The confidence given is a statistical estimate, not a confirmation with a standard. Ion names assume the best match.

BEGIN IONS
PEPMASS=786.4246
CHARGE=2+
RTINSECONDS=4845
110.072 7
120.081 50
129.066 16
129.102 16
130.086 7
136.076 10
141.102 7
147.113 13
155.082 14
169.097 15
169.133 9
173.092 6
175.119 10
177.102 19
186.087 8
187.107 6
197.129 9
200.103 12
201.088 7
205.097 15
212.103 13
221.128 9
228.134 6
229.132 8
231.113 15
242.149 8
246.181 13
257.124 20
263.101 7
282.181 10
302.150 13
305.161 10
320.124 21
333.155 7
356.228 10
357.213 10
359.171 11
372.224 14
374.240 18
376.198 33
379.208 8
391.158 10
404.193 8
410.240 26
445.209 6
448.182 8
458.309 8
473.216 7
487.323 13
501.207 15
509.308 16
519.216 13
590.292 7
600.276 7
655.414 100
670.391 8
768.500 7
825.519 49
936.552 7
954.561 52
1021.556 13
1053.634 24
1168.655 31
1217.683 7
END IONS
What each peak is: 120.081 = Imm-F, 129.066 = b2, 129.102 = y1-H2O, 130.086 = y1-NH3, 141.102 = internal PA-CO, 147.113 = y1, 169.097 = internal PA, 177.102 = internal GF-CO, 186.087 = internal GAG, 200.103 = b3, 205.097 = internal GF, 228.134 = internal QV, 242.149 = internal LQ, 246.181 = y2, 257.124 = b4, 263.101 = internal FD, 282.181 = internal LPA, 320.124 = internal GFD, 333.155 = internal GAGF, 356.228 = y3-H2O, 357.213 = y3-NH3, 374.240 = y3, 376.198 = a5, 404.193 = b5, 410.240 = internal PALQ, 487.323 = y4, 501.207 = b6-H2O, 509.308 = internal PALQV, 519.216 = b6, 600.276 = b7-H2O, 655.414 = y6, 768.500 = y7, 825.519 = y8, 936.552 = y9-H2O, 954.561 = y9, 1053.634 = y10, 1168.655 = y11
Best candidate: AGAGFDVEGLPALQVK (secure, 99%)
Formula: C71H114N18O22
Theoretical neutral mass: 1570.8355 Da
Precursor mass error: -0.5 ppm
Explained intensity: 74%
Protein: Adenylate cyclase (MXAN_3956, Q1D5D7)
Taxon: Myxococcus xanthus
Order taken from the database: A1-G2, P11-A12

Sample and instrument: The sample comes from Myxococcus xanthus DK 1622. The sample: strain: DK1622 derivative. The proteins had been digested by trypsin. The mass spectrometer was Q Exactive.